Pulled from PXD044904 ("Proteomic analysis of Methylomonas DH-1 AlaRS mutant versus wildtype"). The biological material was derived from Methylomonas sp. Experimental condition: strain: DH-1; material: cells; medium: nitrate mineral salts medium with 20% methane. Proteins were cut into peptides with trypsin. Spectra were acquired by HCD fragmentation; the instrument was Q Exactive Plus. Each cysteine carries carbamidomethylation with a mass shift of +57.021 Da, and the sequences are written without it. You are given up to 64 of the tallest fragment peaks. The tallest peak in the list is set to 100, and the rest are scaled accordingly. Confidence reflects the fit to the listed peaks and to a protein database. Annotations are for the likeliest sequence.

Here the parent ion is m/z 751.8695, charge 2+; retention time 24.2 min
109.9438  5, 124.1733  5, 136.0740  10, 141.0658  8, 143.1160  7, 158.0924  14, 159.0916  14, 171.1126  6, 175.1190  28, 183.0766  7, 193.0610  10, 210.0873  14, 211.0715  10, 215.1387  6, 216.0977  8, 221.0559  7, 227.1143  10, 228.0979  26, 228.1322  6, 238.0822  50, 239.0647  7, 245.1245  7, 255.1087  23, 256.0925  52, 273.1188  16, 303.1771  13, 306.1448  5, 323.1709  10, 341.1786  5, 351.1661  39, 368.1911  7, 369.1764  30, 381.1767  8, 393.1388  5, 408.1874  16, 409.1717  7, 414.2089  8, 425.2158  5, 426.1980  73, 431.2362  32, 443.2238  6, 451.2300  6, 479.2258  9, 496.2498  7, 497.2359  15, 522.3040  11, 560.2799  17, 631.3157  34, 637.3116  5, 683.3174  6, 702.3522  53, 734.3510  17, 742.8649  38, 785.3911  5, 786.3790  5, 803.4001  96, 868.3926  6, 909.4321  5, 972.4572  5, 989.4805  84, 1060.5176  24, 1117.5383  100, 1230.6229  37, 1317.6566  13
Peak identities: none
Potential peptides: no reliable match
Observed mass: 1501.724 Da